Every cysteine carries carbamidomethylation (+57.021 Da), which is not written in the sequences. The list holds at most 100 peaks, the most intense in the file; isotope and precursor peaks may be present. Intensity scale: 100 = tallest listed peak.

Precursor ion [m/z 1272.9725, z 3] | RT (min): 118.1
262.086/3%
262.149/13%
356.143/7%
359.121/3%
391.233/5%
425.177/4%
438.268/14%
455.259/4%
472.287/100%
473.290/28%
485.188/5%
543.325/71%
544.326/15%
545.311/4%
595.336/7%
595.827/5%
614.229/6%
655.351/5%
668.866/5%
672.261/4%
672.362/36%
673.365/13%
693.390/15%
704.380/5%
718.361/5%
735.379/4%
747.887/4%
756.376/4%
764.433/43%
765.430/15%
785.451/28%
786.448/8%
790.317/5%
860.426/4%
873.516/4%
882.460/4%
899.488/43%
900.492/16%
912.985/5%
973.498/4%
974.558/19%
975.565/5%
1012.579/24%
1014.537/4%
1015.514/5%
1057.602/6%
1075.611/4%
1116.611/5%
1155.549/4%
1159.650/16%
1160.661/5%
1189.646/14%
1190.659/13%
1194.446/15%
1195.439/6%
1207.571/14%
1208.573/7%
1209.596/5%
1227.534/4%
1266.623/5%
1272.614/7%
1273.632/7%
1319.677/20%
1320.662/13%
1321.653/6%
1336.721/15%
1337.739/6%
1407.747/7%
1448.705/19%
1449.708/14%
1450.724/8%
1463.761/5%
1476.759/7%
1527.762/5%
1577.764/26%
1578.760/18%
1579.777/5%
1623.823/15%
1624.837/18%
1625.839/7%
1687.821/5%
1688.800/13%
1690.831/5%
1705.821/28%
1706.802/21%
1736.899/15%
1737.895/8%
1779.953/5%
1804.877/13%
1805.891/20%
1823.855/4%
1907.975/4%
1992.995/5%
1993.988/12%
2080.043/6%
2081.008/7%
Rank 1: LLISHEAPLTGGFASEISSTVQEECFLNLEAPISR isolated at M+1
Chance of being right: 0.85
Competing matches: other (0.15)
Mods: only the fixed ones | Molecular formula: C168H267N43O56S | Bonds covered: 24 of 34 | From protein: 2-oxoisovalerate dehydrogenase subunit beta, mitochondrial (BCKDHB, P21953) | Protein's organism: Homo sapiens | Observed mass: 3815.896 Da (M+1 peak) | Residues whose order the peaks leave open: L1-E6, P8-L9, S19-T20, P32-I33, S34-R35
Assignments: [(472.287, "y4"), (543.325, "y5"), (764.433, "b7"), (899.488, "y8"), (672.362, "y6"), (785.451, "y7"), (1705.821, "y14"), (473.290, "y4 isotope"), (1577.764, "y13"), (1012.579, "y9"), (1805.891, "y15 isotope"), (1319.677, "y11"), (974.558, "b9"), (1448.705, "y12"), (1624.837, "b16 isotope"), (1578.760, "y13 isotope"), (1159.650, "y10"), (900.492, "y8 isotope"), (765.430, "b7 isotope"), (693.390, "b6"), (1736.899, "b17"), (1336.721, "b13"), (544.326, "y5 isotope"), (1623.823, "b16"), (1189.646, "b12"), (1449.708, "y12 isotope"), (673.365, "y6 isotope"), (1804.877, "y15"), (1688.800, "y14-NH3"), (1190.659, "b12 isotope"), (262.149, "y2"), (1993.988, "b20-H2O"), (1450.724, "y12 2nd isotope"), (786.448, "y7 isotope"), (1737.895, "b17 isotope"), (1476.759, "b15-H2O"), (1625.839, "b16 2nd isotope"), (595.336, "b12^2+"), (1407.747, "b14"), (1057.602, "b10-H2O"), (2080.043, "y18"), (655.351, "y6-NH3"), (1266.623, "precursor-H2O^3+"), (975.565, "b9 isotope"), (668.866, "b13^2+"), (1687.821, "y14-H2O"), (1992.995, "y17"), (1579.777, "y13 2nd isotope"), (1160.661, "y10 isotope"), (704.380, "b14^2+"), (1075.611, "b10"), (455.259, "y4-NH3"), (747.887, "b15^2+"), (882.460, "y8-NH3"), (425.177, "int SHEA")]

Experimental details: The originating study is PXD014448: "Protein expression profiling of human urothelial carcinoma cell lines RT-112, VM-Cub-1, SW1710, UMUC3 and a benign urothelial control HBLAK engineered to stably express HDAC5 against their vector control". The material is from Homo sapiens. Sample details: strain: RT-112; material: cultured cells; genotype: HDAC5 overexpression (lentiviral); health: urothelial carcinoma; medium: DMEM GlutaMAX with 10% fetal calf serum. Digestion enzyme: trypsin. The instrument was Q Exactive, and the fragmentation method was HCD.